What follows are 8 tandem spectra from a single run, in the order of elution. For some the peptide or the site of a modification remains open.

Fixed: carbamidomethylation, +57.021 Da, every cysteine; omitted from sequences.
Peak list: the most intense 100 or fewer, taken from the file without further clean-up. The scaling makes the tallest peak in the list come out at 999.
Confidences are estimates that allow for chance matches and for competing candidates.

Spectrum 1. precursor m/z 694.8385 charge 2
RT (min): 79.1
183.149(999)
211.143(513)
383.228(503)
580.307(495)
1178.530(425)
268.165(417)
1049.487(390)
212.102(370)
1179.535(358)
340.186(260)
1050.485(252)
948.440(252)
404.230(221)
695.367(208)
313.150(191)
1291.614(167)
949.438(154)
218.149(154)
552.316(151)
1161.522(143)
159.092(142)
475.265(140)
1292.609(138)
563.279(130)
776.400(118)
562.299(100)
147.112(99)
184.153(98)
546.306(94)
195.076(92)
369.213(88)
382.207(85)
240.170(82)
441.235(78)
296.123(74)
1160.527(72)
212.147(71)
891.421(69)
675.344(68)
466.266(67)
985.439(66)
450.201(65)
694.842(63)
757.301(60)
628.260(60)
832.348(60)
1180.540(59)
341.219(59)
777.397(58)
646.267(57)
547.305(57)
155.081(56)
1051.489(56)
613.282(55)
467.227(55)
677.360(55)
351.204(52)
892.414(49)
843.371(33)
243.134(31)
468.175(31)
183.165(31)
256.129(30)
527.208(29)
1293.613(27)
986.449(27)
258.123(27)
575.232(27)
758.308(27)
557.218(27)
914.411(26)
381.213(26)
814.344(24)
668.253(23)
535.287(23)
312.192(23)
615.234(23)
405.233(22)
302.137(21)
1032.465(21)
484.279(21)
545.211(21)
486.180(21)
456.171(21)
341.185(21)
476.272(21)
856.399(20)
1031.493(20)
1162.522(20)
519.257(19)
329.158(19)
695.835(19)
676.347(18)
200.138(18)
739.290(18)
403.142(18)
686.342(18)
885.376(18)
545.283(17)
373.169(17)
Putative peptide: PLETGDTEAAWAK
P(correct): 99%
Calculated monoisotopic mass: 1387.6620 Da; Backbone bonds with an ion: 12 of 12; From protein: Peptidoglycan-associated lipoprotein (pal, A0A1Z3NBG7)
What each peak is: [(147.112, "y1"), (218.149, "y2"), (404.230, "y3"), (475.265, "y4"), (546.306, "y5"), (675.344, "y6"), (891.421, "y8"), (948.440, "y9"), (1049.487, "y10"), (1178.530, "y11"), (1291.614, "y12"), (211.143, "b2"), (340.186, "b3"), (441.235, "b4"), (613.282, "b6"), (843.371, "b8"), (914.411, "b9"), (985.439, "b10"), (200.138, "y2-H2O"), (1032.465, "y10-NH3"), (1160.527, "y11-H2O"), (183.149, "a2"), (312.192, "a3"), (694.842, "prec²⁺"), (243.134, "int(LE)"), (258.123, "int(AW)"), (302.137, "int(TEA)"), (329.158, "int(AAW)"), (373.169, "int(TEAA)"), (403.142, "int(ETGD)"), (159.092, "imm W"), (184.153, "a2 isotope"), (212.147, "b2 isotope"), (405.233, "y3 isotope"), (476.272, "y4 isotope"), (547.305, "y5 isotope"), (676.347, "y6 isotope"), (949.438, "y9 isotope"), (986.449, "b10 isotope"), (1050.485, "y10 isotope"), (1051.489, "y10 2nd isotope"), (1179.535, "y11 isotope"), (1180.540, "y11 2nd isotope"), (1292.609, "y12 isotope"), (1293.613, "y12 2nd isotope")]

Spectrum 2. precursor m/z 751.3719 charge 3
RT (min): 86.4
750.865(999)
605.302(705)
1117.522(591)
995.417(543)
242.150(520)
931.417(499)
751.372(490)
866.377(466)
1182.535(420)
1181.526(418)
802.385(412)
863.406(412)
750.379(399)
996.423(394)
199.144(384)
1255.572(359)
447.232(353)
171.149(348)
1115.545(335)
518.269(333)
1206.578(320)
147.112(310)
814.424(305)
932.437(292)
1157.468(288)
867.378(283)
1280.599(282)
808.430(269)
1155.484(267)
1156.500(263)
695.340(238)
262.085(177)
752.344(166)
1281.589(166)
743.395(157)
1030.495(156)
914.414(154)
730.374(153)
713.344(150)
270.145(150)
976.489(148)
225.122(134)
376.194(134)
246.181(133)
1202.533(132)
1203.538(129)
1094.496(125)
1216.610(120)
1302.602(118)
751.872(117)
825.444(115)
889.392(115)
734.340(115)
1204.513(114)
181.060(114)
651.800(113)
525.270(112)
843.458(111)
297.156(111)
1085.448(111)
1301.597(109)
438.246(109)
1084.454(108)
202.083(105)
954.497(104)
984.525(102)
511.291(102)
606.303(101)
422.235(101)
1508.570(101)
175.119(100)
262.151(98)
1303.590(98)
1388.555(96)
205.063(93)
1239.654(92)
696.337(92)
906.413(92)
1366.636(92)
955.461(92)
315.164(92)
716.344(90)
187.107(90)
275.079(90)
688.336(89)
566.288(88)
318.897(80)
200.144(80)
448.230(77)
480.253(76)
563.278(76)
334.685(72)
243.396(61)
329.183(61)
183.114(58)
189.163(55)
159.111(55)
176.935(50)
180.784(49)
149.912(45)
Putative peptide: LQSTVSNIQVSVENM[Oxidation]SAANSR isolated at M+1
P(correct): 99%
Calculated monoisotopic mass: 2250.0910 Da; Backbone bonds with an ion: 15 of 20
What each peak is: [(175.119, "y1"), (262.151, "y2"), (376.194, "y3"), (447.232, "y4"), (518.269, "y5"), (605.302, "y6"), (866.377, "y8"), (995.417, "y9"), (1094.496, "y10"), (1181.526, "y11"), (1280.599, "y12"), (242.150, "b2"), (329.183, "b3"), (730.374, "b7"), (843.458, "b8"), (688.336, "y7-CH4SO"), (802.385, "y8-CH4SO"), (1030.495, "y10-CH4SO"), (1117.522, "y11-CH4SO"), (225.122, "b2-NH3"), (511.291, "b5-H2O"), (713.344, "b7-NH3"), (825.444, "b8-H2O"), (954.497, "b9-NH3"), (1239.654, "b12-NH3"), (297.156, "int(SNI-H2O)"), (315.164, "int(SNI)"), (606.303, "y6 isotope"), (867.378, "y8 isotope"), (996.423, "y9 isotope"), (1182.535, "y11 isotope")]

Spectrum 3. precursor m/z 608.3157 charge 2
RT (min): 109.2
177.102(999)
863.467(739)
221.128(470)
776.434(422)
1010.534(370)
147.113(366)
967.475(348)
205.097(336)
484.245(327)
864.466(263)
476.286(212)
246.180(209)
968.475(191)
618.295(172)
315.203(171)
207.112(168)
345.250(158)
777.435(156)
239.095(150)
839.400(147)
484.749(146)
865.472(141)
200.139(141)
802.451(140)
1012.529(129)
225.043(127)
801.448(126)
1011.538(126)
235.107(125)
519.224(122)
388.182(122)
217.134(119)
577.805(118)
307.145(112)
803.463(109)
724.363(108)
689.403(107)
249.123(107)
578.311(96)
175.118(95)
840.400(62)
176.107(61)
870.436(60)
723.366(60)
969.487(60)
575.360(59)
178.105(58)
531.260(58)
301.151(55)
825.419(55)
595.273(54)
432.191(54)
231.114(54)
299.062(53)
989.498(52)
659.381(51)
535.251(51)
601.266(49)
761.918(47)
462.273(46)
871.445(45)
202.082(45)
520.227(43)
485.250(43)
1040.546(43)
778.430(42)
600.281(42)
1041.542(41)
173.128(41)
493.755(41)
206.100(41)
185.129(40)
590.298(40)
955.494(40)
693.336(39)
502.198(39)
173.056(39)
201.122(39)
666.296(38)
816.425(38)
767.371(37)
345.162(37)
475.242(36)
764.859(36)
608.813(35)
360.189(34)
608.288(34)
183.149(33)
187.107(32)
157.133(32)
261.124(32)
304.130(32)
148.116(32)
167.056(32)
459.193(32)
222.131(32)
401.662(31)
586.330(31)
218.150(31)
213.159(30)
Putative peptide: GFFSSNVMVVK isolated at M+1
P(correct): 99%
Calculated monoisotopic mass: 1213.6165 Da; Backbone bonds with an ion: 9 of 10; From protein: Uncharacterized protein (B9G79_14230, A0A1Z3NB03)
What each peak is: [(147.113, "y1"), (246.180, "y2"), (345.250, "y3"), (476.286, "y4"), (575.360, "y5"), (689.403, "y6"), (776.434, "y7"), (863.467, "y8"), (1010.534, "y9"), (205.097, "b2"), (177.102, "a2"), (301.151, "int(SNV)"), (388.182, "int(SSNV)"), (432.191, "int(SNVM)"), (148.116, "y1 isotope"), (178.105, "a2 isotope"), (206.100, "b2 isotope"), (777.435, "y7 isotope"), (864.466, "y8 isotope"), (865.472, "y8 2nd isotope"), (1011.538, "y9 isotope")]

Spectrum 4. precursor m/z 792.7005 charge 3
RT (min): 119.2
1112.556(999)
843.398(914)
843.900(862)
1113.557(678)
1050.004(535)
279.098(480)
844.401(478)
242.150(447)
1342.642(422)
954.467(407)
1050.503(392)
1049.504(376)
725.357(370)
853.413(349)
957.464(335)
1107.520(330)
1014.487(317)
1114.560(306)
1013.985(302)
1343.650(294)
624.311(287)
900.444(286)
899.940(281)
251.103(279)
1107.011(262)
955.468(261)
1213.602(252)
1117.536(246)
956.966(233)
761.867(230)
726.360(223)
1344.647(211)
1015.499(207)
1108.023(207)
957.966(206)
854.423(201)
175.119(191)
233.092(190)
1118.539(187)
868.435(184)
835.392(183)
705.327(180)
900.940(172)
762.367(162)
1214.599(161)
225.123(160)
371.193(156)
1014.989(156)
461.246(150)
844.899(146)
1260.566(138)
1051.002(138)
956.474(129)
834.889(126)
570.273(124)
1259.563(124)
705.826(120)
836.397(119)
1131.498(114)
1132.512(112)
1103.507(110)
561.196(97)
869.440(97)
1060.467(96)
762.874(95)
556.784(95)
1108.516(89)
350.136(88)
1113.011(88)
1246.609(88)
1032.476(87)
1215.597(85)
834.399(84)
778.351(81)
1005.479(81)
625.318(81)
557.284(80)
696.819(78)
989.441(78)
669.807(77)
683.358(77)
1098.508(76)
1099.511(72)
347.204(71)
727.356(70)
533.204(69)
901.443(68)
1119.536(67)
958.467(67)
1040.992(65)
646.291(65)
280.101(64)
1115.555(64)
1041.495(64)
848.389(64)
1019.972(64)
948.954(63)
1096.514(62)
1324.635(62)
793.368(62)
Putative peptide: no reliable match

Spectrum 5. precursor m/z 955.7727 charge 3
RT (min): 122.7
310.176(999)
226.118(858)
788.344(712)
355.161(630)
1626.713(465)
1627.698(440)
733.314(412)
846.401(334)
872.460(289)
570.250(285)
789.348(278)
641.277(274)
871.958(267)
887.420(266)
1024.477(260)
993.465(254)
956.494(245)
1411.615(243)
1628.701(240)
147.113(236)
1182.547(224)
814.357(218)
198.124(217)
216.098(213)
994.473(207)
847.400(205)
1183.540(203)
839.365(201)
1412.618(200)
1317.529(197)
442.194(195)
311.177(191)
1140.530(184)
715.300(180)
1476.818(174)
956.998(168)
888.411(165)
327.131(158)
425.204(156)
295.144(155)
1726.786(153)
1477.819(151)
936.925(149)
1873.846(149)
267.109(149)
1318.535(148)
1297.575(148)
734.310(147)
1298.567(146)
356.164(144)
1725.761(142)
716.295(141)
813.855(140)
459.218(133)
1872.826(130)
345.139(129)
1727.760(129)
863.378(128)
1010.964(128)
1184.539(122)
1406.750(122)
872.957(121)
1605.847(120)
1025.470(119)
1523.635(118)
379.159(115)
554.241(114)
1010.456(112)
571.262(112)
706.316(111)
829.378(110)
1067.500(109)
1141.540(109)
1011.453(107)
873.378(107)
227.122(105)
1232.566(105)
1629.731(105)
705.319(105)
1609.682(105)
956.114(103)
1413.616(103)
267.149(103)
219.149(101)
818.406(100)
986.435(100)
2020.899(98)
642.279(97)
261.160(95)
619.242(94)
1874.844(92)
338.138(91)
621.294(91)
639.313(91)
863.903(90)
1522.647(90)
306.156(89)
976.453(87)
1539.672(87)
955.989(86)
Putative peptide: PQESQYLFFVSQNDGTHVFSEDYK
P(correct): 99%
Calculated monoisotopic mass: 2864.2930 Da; Backbone bonds with an ion: 21 of 23; From protein: Endolytic murein transglycosylase (mltG, Q6MRF5)
What each peak is: [(147.113, "y1"), (310.176, "y2"), (425.204, "y3"), (554.241, "y4"), (641.277, "y5"), (788.344, "y6"), (887.420, "y7"), (1024.477, "y8"), (1182.547, "y10"), (1297.575, "y11"), (1411.615, "y12"), (706.316, "y12²⁺"), (1539.672, "y13"), (1626.713, "y14"), (813.855, "y14²⁺"), (1725.761, "y15"), (863.378, "y15²⁺"), (1872.826, "y16"), (936.925, "y16²⁺"), (1010.456, "y17²⁺"), (226.118, "b2"), (355.161, "b3"), (442.194, "b4"), (570.250, "b5"), (733.314, "b6"), (846.401, "b7"), (993.465, "b8"), (1140.530, "b9"), (1522.647, "y13-NH3"), (1609.682, "y14-NH3"), (338.138, "b3-NH3"), (715.300, "b6-H2O"), (829.378, "b7-NH3"), (976.453, "b8-NH3"), (198.124, "a2"), (705.319, "a6"), (818.406, "a7"), (216.098, "int(SQ)"), (261.160, "int(LF)"), (267.149, "int(FF-CO)"), (295.144, "int(FF)"), (327.131, "int(QES-H2O)"), (345.139, "int(QES)"), (379.159, "int(SQY)"), (227.122, "b2 isotope"), (311.177, "y2 isotope"), (356.164, "b3 isotope"), (642.279, "y5 isotope"), (789.348, "y6 isotope"), (814.357, "y14²⁺ isotope"), (847.400, "b7 isotope"), (994.473, "b8 isotope"), (1010.964, "y17²⁺ isotope"), (1141.540, "b9 isotope"), (1183.540, "y10 isotope"), (1184.539, "y10 2nd isotope"), (1412.618, "y12 isotope"), (1413.616, "y12 2nd isotope"), (1873.846, "y16 isotope"), (1874.844, "y16 2nd isotope")]

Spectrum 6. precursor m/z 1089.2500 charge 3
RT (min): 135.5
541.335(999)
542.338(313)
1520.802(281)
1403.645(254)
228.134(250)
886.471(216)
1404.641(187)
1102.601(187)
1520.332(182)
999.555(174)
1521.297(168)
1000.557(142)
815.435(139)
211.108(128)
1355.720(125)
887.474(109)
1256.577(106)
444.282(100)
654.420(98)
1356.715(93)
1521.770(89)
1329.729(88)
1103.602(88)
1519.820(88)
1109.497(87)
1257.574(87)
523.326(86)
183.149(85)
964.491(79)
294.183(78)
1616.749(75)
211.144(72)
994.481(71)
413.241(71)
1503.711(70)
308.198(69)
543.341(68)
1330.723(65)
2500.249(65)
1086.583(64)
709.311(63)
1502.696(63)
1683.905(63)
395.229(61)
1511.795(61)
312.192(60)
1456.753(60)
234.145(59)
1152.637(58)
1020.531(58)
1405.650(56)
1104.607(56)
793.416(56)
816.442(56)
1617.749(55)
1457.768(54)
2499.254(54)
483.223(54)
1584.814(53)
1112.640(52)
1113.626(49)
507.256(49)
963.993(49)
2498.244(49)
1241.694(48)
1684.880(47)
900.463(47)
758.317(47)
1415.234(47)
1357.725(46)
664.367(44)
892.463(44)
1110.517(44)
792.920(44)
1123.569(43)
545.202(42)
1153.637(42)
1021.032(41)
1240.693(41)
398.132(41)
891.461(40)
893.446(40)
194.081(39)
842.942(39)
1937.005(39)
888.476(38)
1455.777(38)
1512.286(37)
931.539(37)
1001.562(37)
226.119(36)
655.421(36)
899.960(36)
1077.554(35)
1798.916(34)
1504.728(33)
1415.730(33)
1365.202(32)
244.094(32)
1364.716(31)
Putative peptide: no peptide assigned

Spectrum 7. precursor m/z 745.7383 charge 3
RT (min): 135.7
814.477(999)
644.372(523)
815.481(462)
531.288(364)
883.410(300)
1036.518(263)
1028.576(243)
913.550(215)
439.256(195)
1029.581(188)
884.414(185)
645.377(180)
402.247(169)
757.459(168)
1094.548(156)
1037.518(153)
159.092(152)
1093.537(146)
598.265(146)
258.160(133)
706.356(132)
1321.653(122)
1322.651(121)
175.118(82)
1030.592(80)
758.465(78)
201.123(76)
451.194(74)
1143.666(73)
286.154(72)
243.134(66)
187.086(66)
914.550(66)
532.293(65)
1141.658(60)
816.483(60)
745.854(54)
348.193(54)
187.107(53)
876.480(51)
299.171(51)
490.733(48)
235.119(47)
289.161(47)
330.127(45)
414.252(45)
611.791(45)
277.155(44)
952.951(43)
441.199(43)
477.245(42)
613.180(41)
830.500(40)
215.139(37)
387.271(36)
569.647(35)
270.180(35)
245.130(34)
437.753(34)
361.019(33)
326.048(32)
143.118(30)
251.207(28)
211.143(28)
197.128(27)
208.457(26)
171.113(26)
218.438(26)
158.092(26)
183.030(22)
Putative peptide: VWPHSEFPLLDVGILELNR isolated at M+1
P(correct): 99%
Calculated monoisotopic mass: 2233.1895 Da; Backbone bonds with an ion: 13 of 18; From protein: Catalase (catA, Q6MPQ0)
What each peak is: [(175.118, "y1"), (289.161, "y2"), (402.247, "y3"), (531.288, "y4"), (644.372, "y5"), (757.459, "y6"), (814.477, "y7"), (913.550, "y8"), (1028.576, "y9"), (1141.658, "y10"), (286.154, "b2"), (883.410, "b7"), (490.733, "b8²⁺"), (1093.537, "b9"), (1321.653, "b11"), (158.092, "y1-NH3"), (258.160, "a2"), (143.118, "int(GI-CO)"), (171.113, "int(GI)"), (211.143, "int(PL)"), (215.139, "int(LE-CO)"), (235.119, "int(PH)"), (243.134, "int(LE)"), (245.130, "int(FP)"), (270.180, "int(VGI)"), (439.256, "int(PLLD)"), (451.194, "int(PHSE)"), (598.265, "int(PHSEF)"), (159.092, "imm W"), (532.293, "y4 isotope"), (645.377, "y5 isotope"), (758.465, "y6 isotope"), (815.481, "y7 isotope"), (816.483, "y7 2nd isotope"), (884.414, "b7 isotope"), (914.550, "y8 isotope"), (1029.581, "y9 isotope"), (1030.592, "y9 2nd isotope"), (1094.548, "b9 isotope"), (1322.651, "b11 isotope")]

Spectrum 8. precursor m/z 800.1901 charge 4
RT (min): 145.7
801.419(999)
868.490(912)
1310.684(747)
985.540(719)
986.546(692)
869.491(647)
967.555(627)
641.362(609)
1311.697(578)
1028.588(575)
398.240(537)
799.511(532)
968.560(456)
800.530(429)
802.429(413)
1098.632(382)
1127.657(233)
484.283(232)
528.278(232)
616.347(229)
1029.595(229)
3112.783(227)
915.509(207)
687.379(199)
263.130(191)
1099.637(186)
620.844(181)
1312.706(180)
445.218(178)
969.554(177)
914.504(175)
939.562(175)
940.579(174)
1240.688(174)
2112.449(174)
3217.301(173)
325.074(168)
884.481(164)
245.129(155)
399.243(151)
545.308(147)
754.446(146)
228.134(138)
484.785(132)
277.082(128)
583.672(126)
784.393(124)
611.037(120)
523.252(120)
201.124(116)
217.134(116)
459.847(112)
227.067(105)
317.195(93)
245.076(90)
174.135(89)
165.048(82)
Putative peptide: RIEEIINVIDDIAFQTNLLALNAAVEAAR isolated at M+2
P(correct): 85%
Calculated monoisotopic mass: 3194.7299 Da; Backbone bonds with an ion: 13 of 28
What each peak is: [(317.195, "y3"), (545.308, "y5"), (616.347, "y6"), (687.379, "y7"), (914.504, "y9"), (985.540, "y10"), (1098.632, "y11"), (528.278, "b4"), (641.362, "b5"), (754.446, "b6"), (868.490, "b7"), (967.555, "b8"), (484.283, "b8²⁺"), (1310.684, "b11"), (784.393, "y8-NH3"), (939.562, "a8"), (228.134, "int(IN)"), (484.785, "b8²⁺ isotope"), (869.491, "b7 isotope"), (915.509, "y9 isotope"), (968.560, "b8 isotope"), (986.546, "y10 isotope"), (1099.637, "y11 isotope"), (1311.697, "b11 isotope"), (1312.706, "b11 2nd isotope")]

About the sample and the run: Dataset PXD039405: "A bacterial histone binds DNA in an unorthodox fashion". Conditions of this sample: organism: Bdellovibrio bacteriovorus; material: cells; extract: whole cell extract; method: Q Exactive, HCD, 120 min gradient. Digested with trypsin. MS/MS fragmentation: HCD.